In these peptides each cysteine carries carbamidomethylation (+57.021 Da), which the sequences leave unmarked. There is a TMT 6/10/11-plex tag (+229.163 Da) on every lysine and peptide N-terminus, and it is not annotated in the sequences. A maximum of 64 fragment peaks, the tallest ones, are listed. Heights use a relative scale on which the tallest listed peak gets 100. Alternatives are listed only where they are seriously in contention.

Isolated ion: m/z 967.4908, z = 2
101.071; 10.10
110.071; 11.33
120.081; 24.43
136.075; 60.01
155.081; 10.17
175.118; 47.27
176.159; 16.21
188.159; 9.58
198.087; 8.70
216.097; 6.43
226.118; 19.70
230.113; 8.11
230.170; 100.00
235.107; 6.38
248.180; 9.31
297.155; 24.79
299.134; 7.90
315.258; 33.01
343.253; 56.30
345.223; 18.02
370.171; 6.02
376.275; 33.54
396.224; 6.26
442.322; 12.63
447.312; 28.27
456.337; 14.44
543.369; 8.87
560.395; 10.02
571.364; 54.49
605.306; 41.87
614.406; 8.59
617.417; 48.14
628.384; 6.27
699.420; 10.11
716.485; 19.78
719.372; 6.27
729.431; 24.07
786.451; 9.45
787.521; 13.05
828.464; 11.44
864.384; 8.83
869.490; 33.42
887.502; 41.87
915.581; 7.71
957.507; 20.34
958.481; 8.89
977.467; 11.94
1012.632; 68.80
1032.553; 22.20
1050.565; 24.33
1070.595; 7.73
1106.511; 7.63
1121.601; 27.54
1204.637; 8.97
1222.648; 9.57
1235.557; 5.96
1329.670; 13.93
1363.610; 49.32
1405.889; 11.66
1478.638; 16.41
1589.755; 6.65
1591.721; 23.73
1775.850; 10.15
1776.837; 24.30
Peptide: IIDGAEELGSDMEAVR
P(correct): 0.99
Mods: only the fixed ones
Molecular formula: C78[13C]4H137N20[15N]O30S
Explained intensity: 44%
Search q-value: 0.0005
Source protein: Calponin-homology (CH) domain-containing protein (NEMVEDRAFT_v1g105300, A7S5D1)
Protein's organism: Nematostella vectensis
Measured neutral mass: 1932.967 Da
Labelled peaks:
175.12	y1
345.22	y3
605.31	y5
864.38	y8
977.47	y9
1106.51	y10
1235.56	y11
1363.61	y13
1478.64	y14
1591.72	y15
343.25	b1
456.34	b2
571.36	b3
628.38	b4
699.42	b5
828.46	b6
957.51	b7
1070.60	b8
1329.67	b11
1589.76	b13
315.26	a1
543.37	a3
958.48	parent-H2O++
230.17	tag ion

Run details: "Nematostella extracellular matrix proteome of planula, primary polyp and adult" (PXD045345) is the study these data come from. Sampled organism(s): Nematostella vectensis. Conditions of this sample: material: decellularized mesoglea (extracellular matrix). Peptides were generated by digestion with trypsin. Tandem mass spectra were obtained on Q Exactive.